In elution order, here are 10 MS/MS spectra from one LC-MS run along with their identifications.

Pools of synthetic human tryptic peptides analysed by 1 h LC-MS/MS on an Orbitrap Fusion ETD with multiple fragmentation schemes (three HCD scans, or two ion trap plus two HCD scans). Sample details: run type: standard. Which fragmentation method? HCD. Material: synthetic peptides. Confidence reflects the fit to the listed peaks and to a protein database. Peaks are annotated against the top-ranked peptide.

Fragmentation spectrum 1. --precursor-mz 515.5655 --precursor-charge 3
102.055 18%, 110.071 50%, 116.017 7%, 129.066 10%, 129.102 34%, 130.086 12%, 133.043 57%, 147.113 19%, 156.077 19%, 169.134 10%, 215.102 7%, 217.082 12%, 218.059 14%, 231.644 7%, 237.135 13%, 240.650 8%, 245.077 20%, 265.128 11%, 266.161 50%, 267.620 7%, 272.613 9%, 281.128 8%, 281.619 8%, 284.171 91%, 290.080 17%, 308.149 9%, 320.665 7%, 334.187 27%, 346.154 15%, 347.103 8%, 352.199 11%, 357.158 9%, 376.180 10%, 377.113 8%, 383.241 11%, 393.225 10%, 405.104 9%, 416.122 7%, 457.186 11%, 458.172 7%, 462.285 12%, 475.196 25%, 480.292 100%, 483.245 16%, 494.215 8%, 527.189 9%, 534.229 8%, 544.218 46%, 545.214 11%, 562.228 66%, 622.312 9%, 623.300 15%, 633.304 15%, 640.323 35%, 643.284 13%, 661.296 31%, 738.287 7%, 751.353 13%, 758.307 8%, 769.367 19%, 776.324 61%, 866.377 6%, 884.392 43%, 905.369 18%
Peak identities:
  147.113 y1 +K
  284.171 y2 +H
  383.241 y3 +V
  480.292 y4 +P
  240.650 y4^2+
  640.323 y5 +C[Carbamidomethyl]
  320.665 y5^2+
  769.367 y6 +E
  884.392 y7 +D
  346.154 b3 +KGC[Carbamidomethyl]
  475.196 b4 +E
  562.228 b5 +S
  281.619 b5^2+
  661.296 b6 +V
  776.324 b7 +D
  905.369 b8 +E
  129.102 y1-H2O
  130.086 y1-NH3
  266.161 y2-H2O
  462.285 y4-H2O
  623.300 y5-NH3
  751.353 y6-H2O
  376.180 y6-H2O^2+
  866.377 y7-H2O
  457.186 b4-H2O
  458.172 b4-NH3
  544.218 b5-H2O
  272.613 b5-H2O^2+
  643.284 b6-H2O
  758.307 b7-H2O
  633.304 a6
  215.102 int VD
  217.082 int ES
  218.059 int GC[Carbamidomethyl]
  237.135 int VH
  245.077 int DE
  290.080 int C[Carbamidomethyl]E
  334.187 int PVH
  347.103 int GC[Carbamidomethyl]E
  357.158 int C[Carbamidomethyl]PV
  377.113 int C[Carbamidomethyl]ES
  405.104 int DEC[Carbamidomethyl]
  494.215 int C[Carbamidomethyl]PVH
  102.055 imm. E
  110.071 imm. H
  133.043 imm. C(cam)
Peptide call: KGC[Carbamidomethyl]ESVDEC[Carbamidomethyl]PVHK 0.99

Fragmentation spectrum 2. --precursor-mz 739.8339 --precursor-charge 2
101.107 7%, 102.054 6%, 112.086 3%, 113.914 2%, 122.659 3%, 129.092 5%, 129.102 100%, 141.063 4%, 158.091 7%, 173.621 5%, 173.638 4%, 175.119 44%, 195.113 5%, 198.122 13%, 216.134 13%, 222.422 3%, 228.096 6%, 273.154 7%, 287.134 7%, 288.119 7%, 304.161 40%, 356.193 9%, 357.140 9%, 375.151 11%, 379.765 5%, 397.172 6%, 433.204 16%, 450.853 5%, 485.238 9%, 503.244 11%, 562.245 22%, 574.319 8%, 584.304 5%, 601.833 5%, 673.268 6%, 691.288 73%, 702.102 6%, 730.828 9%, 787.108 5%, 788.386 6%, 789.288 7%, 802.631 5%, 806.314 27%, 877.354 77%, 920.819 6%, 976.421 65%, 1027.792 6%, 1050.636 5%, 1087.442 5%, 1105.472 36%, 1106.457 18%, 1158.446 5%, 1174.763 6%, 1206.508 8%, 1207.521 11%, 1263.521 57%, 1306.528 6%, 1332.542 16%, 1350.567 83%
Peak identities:
  175.119 y1 +R
  304.161 y2 +E
  433.204 y3 +E
  562.245 y4 +E
  691.288 y5 +E
  806.314 y6 +D
  877.354 y7 +A
  976.421 y8 +V
  1105.472 y9 +E
  1206.508 y10 +T
  1263.521 y11 +G
  1350.567 y12 +S
  216.134 b2 +KS
  273.154 b3 +G
  503.244 b5 +TE
  158.091 y1-NH3
  287.134 y2-NH3
  789.288 y6-NH3
  1087.442 y9-H2O
  1332.542 y12-H2O
  198.122 b2-H2O
  356.193 b4-H2O
  485.238 b5-H2O
  584.304 b6-H2O
  101.107 a1
  730.828 precursor-H2O^2+
  288.119 int GTE
  375.151 int SGTE
  102.054 imm. E
  112.086 imm. R-NH3
  1207.521 y10 iso1
Peptide call: KSGTEVADEEEER 0.99

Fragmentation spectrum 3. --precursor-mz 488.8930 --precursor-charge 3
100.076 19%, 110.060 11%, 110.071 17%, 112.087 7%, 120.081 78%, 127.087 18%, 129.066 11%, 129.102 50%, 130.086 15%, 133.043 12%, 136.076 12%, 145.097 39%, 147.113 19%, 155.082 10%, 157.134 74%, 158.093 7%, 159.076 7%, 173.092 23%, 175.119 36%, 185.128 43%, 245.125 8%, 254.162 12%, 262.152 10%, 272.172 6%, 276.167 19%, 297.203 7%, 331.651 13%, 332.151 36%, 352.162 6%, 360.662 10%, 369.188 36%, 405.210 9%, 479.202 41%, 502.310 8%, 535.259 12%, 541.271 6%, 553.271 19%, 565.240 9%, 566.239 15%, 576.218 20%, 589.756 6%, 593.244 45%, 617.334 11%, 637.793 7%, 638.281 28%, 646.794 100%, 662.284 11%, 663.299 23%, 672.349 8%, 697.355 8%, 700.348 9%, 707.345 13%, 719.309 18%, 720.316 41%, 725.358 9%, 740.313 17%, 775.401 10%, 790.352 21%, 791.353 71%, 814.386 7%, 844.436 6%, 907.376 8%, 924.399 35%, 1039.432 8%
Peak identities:
  175.119 y1 +R
  262.152 y2 +S
  479.202 y4 +GC[Carbamidomethyl]
  593.244 y5 +N
  740.313 y6 +F
  924.399 y8 +PS
  1039.432 y9 +D
  646.794 y11^2+ +PR
  173.092 b2 +AT
  541.271 b5 +PRD
  725.358 b7 +PS
  158.093 y1-NH3
  245.125 y2-NH3
  576.218 y5-NH3
  907.376 y8-NH3
  589.756 y10-NH3^2+
  637.793 y11-H2O^2+
  638.281 y11-NH3^2+
  155.082 b2-H2O
  707.345 b7-H2O
  145.097 a2
  254.162 int PR
  369.188 int PRD
  553.271 int PRDPS
  112.087 imm. R-NH3
  120.081 imm. F
  133.043 imm. C(cam)
Peptide call: ATPRDPSFNGC[Carbamidomethyl]SR 0.99

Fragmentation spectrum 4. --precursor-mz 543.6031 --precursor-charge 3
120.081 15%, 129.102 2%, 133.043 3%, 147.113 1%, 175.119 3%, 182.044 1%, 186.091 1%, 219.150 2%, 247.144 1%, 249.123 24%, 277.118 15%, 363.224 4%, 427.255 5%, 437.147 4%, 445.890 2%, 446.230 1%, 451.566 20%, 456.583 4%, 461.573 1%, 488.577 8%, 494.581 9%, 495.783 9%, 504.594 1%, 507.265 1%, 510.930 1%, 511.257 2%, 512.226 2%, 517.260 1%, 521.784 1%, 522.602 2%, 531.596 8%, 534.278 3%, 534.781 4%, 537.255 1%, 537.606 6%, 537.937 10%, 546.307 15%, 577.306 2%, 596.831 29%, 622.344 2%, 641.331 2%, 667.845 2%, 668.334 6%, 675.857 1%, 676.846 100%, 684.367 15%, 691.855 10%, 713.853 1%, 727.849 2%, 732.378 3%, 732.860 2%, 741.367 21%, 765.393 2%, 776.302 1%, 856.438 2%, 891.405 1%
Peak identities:
  175.119 y1 +R
  363.224 y6^2+
  427.255 y7^2+ +Q
  495.783 y8^2+ +H
  546.307 y9^2+ +T
  596.831 y10^2+ +T
  676.846 y11^2+ +C[Carbamidomethyl]
  451.566 y11^3+
  741.367 y12^2+ +E
  494.581 y12^3+
  277.118 b2 +FE
  437.147 b3 +C[Carbamidomethyl]
  776.302 b6 +TTH
  727.849 b12^2+
  667.845 y11-H2O^2+
  668.334 y11-NH3^2+
  732.860 y12-NH3^2+
  249.123 a2
  120.081 imm. F
  133.043 imm. C(cam)
Peptide call: FEC[Carbamidomethyl]TTHQPRSPLR 0.99

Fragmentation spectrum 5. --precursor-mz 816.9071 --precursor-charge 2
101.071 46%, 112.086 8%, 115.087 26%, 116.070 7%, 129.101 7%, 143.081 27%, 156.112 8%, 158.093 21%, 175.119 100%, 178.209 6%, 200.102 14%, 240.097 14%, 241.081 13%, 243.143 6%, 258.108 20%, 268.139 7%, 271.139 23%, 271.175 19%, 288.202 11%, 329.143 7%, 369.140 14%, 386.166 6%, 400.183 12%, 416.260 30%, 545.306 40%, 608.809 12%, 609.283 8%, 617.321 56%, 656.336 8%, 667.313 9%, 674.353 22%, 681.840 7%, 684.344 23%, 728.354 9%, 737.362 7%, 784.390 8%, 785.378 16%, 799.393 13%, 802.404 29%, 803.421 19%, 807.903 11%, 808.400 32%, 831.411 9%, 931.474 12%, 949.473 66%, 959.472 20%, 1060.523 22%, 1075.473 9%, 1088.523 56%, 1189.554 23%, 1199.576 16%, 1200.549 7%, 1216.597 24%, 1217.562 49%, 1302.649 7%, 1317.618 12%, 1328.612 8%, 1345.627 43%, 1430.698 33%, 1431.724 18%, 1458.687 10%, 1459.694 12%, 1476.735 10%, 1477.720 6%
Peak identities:
  175.119 y1 +R
  288.202 y2 +L
  416.260 y3 +Q
  545.306 y4 +E
  674.353 y5 +E
  802.404 y6 +Q
  949.473 y7 +F
  617.321 y9^2+ +QR
  681.840 y10^2+ +E
  143.081 b2 +AA
  271.139 b3 +Q
  400.183 b4 +E
  684.344 b6 +QR
  831.411 b7 +F
  959.472 b8 +Q
  1088.523 b9 +E
  1217.562 b10 +E
  609.283 b10^2+
  1345.627 b11 +Q
  1458.687 b12 +L
  158.093 y1-NH3
  271.175 y2-NH3
  656.336 y5-H2O
  784.390 y6-H2O
  785.378 y6-NH3
  931.474 y7-H2O
  1216.597 y9-NH3
  608.809 y9-NH3^2+
  737.362 y11-NH3^2+
  667.313 b6-NH3
  115.087 a2
  243.143 a3
  803.421 a7
  1060.523 a9
  1189.554 a10
  1317.618 a11
  1430.698 a12
  807.903 precursor-H2O^2+
  808.400 precursor-NH3^2+
  200.102 int AQ
  240.097 int QE-H2O
  258.108 int QE
  386.166 int QEQ
  101.071 imm. Q
  112.086 imm. R-NH3
  1459.694 b12 iso1
Peptide call: AAQEQRFQEEQLR 0.99

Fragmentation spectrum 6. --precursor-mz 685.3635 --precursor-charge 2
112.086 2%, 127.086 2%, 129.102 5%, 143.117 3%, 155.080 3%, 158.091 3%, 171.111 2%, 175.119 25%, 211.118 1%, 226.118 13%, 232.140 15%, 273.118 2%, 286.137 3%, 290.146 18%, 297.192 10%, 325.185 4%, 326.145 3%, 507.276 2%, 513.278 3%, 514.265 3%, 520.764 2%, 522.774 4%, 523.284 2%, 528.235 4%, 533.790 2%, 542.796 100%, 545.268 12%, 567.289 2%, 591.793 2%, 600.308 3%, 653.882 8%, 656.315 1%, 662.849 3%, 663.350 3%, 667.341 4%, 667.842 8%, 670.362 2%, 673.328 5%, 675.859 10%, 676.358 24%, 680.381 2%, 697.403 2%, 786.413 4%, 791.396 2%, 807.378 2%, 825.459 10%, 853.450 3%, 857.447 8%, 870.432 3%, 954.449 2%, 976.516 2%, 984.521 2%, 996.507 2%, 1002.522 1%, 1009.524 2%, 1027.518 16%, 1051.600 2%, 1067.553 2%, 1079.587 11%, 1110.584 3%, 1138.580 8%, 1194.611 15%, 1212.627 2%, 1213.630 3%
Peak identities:
  175.119 y1 +R
  232.140 y2 +G
  545.268 y5 +PSE
  673.328 y6 +Q
  786.413 y7 +L
  857.447 y8 +A
  507.276 y9^2+ +R
  542.796 y10^2+ +A
  600.308 y11^2+ +D
  171.111 b2 +GL
  286.137 b3 +D
  513.278 b5 +AR
  697.403 b7 +AL
  825.459 b8 +Q
  1009.524 b10 +PS
  1138.580 b11 +E
  158.091 y1-NH3
  528.235 y5-NH3
  996.507 y9-NH3
  1067.553 y10-NH3
  533.790 y10-H2O^2+
  591.793 y11-NH3^2+
  567.289 b6-NH3
  680.381 b7-NH3
  143.117 a2
  1110.584 a11
  676.358 precursor-H2O^2+
  226.118 int QP
  112.086 imm. R-NH3
Peptide call: GLDARALQPSEGR 0.99

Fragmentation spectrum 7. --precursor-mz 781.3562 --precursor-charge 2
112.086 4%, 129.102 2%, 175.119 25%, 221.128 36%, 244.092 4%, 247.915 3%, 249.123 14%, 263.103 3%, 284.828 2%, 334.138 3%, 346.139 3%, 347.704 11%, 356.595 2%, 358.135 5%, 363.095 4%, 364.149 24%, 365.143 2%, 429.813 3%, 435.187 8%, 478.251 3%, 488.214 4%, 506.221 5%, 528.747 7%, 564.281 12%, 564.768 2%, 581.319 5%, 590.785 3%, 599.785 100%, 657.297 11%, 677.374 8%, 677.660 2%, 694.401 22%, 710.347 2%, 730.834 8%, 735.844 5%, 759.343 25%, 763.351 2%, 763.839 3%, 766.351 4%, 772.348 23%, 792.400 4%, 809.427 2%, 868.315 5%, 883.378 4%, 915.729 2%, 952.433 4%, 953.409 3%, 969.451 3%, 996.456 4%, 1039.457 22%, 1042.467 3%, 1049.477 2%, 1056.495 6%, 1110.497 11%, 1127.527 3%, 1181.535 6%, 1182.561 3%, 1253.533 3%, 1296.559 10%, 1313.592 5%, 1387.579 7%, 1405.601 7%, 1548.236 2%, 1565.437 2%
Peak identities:
  175.119 y1 +R
  581.319 y4 +SYR
  694.401 y5 +I
  809.427 y6 +D
  969.451 y7 +C[Carbamidomethyl]
  1056.495 y8 +S
  528.747 y8^2+
  1127.527 y9 +A
  599.785 y10^2+ +A
  1313.592 y11 +D
  657.297 y11^2+
  730.834 y12^2+ +F
  249.123 b2 +TF
  364.149 b3 +D
  435.187 b4 +A
  506.221 b5 +A
  868.315 b8 +SC[Carbamidomethyl]D
  1387.579 b12
  564.281 y4-NH3
  677.374 y5-NH3
  792.400 y6-NH3
  952.433 y7-NH3
  1039.457 y8-NH3
  1110.497 y9-NH3
  1181.535 y10-NH3
  590.785 y10-H2O^2+
  1296.559 y11-NH3
  346.139 b3-H2O
  488.214 b5-H2O
  221.128 a2
  772.348 precursor-H2O^2+
  263.103 int FD
  334.138 int FDA
  363.095 int SC[Carbamidomethyl]D
  112.086 imm. R-NH3
Peptide call: TFDAASC[Carbamidomethyl]DISYRR 0.99

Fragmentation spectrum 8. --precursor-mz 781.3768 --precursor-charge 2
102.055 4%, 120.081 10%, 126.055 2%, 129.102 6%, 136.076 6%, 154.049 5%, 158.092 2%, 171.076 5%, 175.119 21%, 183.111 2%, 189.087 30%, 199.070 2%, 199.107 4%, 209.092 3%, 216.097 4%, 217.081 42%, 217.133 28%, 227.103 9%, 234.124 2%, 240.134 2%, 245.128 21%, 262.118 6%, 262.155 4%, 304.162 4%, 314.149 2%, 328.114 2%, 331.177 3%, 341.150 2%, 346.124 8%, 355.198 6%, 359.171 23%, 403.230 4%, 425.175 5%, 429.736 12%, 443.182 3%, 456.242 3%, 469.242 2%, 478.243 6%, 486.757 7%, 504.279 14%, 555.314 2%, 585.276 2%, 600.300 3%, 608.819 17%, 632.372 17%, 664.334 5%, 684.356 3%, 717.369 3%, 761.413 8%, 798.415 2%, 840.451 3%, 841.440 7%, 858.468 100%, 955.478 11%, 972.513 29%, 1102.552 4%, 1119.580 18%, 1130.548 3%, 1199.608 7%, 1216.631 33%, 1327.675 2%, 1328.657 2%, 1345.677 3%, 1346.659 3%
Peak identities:
  175.119 y1 +R
  304.162 y2 +E
  403.230 y3 +V
  504.279 y4 +T
  632.372 y5 +K
  761.413 y6 +E
  858.468 y7 +P
  429.736 y7^2+
  972.513 y8 +N
  486.757 y8^2+
  1119.580 y9 +F
  1216.631 y10 +P
  608.819 y10^2+
  1345.677 y11 +E
  217.081 b2 +SE
  346.124 b3 +E
  443.182 b4 +P
  158.092 y1-NH3
  840.451 y7-H2O
  841.440 y7-NH3
  955.478 y8-NH3
  478.243 y8-NH3^2+
  1102.552 y9-NH3
  1199.608 y10-NH3
  600.300 y10-NH3^2+
  1327.675 y11-H2O
  1328.657 y11-NH3
  664.334 y11-H2O^2+
  199.070 b2-H2O
  328.114 b3-H2O
  189.087 a2
  199.107 int EP-CO
  209.092 int EP-H2O
  217.133 int PF-CO
  227.103 int EP
  234.124 int FN-CO
  245.128 int PF
  262.118 int FN
  355.198 int PEK
  359.171 int PFN
  456.242 int PEKT
  469.242 int NPEK
  555.314 int PEKTV
  684.356 int PEKTVE
  102.055 imm. E
  120.081 imm. F
Peptide call: SEEPFNPEKTVER 0.99

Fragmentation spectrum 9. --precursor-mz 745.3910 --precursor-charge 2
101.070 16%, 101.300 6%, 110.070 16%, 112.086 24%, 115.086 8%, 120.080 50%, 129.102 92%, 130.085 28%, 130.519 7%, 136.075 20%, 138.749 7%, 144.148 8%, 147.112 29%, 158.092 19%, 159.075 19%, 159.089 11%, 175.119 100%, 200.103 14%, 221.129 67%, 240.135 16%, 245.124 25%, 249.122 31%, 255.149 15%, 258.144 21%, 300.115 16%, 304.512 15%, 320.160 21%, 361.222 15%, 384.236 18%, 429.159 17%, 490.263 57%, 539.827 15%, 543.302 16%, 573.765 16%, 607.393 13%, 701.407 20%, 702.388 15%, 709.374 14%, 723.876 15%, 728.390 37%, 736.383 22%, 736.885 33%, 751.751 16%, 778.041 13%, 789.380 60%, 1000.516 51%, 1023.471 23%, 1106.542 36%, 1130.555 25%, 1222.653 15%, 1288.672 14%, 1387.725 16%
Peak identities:
  175.119 y1 +R
  361.222 y3 +VS
  490.263 y4 +E
  789.380 y7 +PSD
  1106.542 y10 +GFL
  384.236 b3 +LNR
  701.407 b6 +GFL
  1000.516 b9 +PSD
  158.092 y1-NH3
  245.124 y2-NH3
  736.383 precursor-H2O^2+
  736.885 precursor-NH3^2+
  429.159 int PSDE
  112.086 imm. R-NH3
  120.080 imm. F
Peptide call: LNRGFLPSDEVSR 0.90

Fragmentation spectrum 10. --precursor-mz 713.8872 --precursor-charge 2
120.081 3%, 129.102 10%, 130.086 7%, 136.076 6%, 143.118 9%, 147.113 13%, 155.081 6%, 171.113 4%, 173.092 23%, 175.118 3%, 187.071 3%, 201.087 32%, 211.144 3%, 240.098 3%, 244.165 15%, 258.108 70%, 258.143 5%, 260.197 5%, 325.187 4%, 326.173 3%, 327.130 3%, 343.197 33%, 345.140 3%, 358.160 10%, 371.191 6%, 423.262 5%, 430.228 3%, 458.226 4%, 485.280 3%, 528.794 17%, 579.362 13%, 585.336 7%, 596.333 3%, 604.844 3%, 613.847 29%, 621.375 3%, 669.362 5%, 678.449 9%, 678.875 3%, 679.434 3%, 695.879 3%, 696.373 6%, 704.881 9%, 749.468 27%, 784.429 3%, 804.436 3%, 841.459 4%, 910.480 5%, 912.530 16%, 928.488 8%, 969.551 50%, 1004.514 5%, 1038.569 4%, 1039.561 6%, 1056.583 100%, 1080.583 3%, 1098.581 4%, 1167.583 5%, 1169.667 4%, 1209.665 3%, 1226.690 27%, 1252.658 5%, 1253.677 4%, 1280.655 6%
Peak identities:
  147.113 y1 +K
  260.197 y2 +L
  423.262 y3 +Y
  579.362 y4 +R
  749.468 y6 +AV
  912.530 y7 +Y
  969.551 y8 +G
  485.280 y8^2+
  1056.583 y9 +S
  528.794 y9^2+
  1169.667 y10 +L
  585.336 y10^2+
  1226.690 y11 +G
  613.847 y11^2+
  201.087 b2 +AE
  258.108 b3 +G
  371.191 b4 +L
  458.226 b5 +S
  1004.514 b10
  1167.583 b11 +Y
  1280.655 b12 +L
  129.102 y1-H2O
  130.086 y1-NH3
  1038.569 y9-H2O
  1039.561 y9-NH3
  1209.665 y11-NH3
  604.844 y11-H2O^2+
  669.362 y12-H2O^2+
  240.098 b3-H2O
  173.092 a2
  343.197 a4
  430.228 a5
  704.881 precursor-H2O^2+
  143.118 int GL-CO
  171.113 int GL
  187.071 int EG
  258.143 int GLS
  136.076 imm. Y
Peptide call: AEGLSGYAVRYLK 0.99